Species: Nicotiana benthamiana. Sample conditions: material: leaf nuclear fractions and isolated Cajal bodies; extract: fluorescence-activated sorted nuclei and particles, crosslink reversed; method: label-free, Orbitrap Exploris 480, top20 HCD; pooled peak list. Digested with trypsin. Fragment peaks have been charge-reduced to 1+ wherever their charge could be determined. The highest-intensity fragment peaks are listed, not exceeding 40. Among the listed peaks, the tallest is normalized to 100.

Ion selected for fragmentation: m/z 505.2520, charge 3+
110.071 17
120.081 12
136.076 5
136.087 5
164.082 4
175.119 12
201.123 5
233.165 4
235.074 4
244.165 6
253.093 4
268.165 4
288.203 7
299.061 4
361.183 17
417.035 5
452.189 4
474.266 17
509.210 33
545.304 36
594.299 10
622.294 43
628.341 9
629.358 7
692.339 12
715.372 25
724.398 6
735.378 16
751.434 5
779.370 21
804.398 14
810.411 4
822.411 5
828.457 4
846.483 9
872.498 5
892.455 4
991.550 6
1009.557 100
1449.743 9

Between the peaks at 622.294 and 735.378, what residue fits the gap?
The gap comes to 113.084. The residue that fits is leucine or isoleucine (L/I), residue mass 113.084.

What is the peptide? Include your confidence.
HDAQGLLSM[Oxidation]AIADR (99%)

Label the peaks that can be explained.
Imm-H: 110.071
y1: 175.119
int(LS): 201.123
int(SM[Oxidation]): 235.074
b2: 253.093
y3: 361.183
b4: 452.189
y4: 474.266
b5: 509.210
y5: 545.304
a6: 594.299
b6: 622.294
y6-CH4SO: 628.341
y6: 692.339
y7-CH4SO: 715.372
b7: 735.378
y7: 779.370
b8-H2O: 804.398
b8: 822.411
y8-CH4SO: 828.457
y8: 892.455

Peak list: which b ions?
b2, b4, b5, b6, b7 and b8.

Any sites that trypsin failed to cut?
None.